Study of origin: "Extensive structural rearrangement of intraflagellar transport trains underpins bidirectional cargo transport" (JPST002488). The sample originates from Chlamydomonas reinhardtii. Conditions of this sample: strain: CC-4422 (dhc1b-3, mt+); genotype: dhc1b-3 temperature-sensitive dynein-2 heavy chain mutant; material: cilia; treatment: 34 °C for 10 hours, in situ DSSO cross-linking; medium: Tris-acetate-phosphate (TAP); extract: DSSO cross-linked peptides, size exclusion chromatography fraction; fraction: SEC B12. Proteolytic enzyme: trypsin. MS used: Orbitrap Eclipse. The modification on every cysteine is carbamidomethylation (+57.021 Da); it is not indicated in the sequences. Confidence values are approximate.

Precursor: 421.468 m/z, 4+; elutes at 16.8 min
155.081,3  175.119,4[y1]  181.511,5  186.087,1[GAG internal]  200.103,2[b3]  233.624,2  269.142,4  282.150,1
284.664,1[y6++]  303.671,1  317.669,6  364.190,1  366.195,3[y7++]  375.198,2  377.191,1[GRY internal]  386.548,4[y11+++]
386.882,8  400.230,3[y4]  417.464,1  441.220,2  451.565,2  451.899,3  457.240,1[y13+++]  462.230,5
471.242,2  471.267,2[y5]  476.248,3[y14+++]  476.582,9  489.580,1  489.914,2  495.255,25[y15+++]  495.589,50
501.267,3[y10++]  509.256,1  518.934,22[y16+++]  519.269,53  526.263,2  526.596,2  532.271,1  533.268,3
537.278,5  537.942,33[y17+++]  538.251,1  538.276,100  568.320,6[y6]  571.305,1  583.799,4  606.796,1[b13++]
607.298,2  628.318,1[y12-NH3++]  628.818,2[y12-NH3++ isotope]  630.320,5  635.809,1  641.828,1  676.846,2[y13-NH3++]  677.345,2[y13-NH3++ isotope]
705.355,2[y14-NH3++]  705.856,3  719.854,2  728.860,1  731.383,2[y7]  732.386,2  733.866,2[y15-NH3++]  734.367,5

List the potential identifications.
AGAGGPDRGGRYPAGPAR [99%]

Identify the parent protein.
RRM domain-containing protein (CHLRE_17g729150v5, A0A2K3CQV3), residues 261 to 278.